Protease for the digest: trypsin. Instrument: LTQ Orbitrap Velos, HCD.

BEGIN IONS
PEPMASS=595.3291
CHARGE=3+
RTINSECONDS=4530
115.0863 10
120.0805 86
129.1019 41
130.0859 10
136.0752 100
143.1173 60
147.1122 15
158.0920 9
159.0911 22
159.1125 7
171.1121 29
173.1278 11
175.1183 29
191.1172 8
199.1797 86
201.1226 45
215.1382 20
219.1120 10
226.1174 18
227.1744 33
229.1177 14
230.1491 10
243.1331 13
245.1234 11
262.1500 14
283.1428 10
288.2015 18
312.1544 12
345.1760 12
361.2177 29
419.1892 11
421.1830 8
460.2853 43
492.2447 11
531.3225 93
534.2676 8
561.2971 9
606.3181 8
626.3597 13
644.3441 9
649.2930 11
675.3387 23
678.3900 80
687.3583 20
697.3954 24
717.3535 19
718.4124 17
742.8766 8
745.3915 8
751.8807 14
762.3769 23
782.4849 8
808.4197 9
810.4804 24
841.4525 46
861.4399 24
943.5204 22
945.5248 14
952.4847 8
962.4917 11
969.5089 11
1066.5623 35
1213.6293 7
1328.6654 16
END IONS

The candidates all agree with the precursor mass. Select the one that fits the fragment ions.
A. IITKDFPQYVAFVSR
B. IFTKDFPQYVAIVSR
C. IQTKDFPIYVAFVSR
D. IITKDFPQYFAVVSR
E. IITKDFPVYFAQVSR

IITKDFPQYFAVVSR (D).

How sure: 99%
Fragment annotation: imm(F) at 120.0805, imm(Y) at 136.0752, int. AV-CO at 143.1173, y1-NH3 at 158.0920, int. AV at 171.1121, y1 at 175.1183, int. FA-CO at 191.1172, a2 at 199.1797, int. IT at 215.1382, int. FA at 219.1120, int. PQ at 226.1174, b2 at 227.1744, int. TK at 230.1491, y2-NH3 at 245.1234, y2 at 262.1500, int. TKD at 345.1760, y3 at 361.2177, y4 at 460.2853, int. TKDF at 492.2447, y5 at 531.3225, y6 at 678.3900, b6 at 718.4124, y7 at 841.4525, b8 at 943.5204, y8-NH3 at 952.4847, y8 at 969.5089, y9 at 1066.5623, y10 at 1213.6293, y11 at 1328.6654